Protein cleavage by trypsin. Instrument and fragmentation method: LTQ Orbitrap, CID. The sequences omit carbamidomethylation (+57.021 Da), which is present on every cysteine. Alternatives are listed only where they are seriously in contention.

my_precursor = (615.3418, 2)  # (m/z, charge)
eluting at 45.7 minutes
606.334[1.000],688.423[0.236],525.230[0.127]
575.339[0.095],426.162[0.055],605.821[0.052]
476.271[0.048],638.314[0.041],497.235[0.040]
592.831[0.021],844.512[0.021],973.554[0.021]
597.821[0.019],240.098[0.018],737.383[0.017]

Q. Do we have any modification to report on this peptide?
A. None to report.

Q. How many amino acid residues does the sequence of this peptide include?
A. The peptide is 11 residues long.

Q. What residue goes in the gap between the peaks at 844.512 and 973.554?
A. The spacing of 129.042 matches glutamate (E), whose residue mass is 129.043.

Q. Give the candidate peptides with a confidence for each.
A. {"QQEGVIVELSK": 0.90, "QQEGVIVEISK": 0.05}
I/L variants: identical fragment masses.

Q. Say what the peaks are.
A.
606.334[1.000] precursor-H2O++,688.423[0.236] y6,525.230[0.127] b5-NH3
575.339[0.095] y5,426.162[0.055] b4-NH3,605.821[0.052] n/a
476.271[0.048] y4,638.314[0.041] b6-NH3,497.235[0.040] n/a
592.831[0.021] n/a,844.512[0.021] y8,973.554[0.021] y9
597.821[0.019] n/a,240.098[0.018] b2-NH3,737.383[0.017] b7-NH3

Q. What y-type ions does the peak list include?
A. y4, y5, y6, y8 and y9.

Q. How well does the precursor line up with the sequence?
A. Computed m/z 615.3404, giving +2.2 ppm error.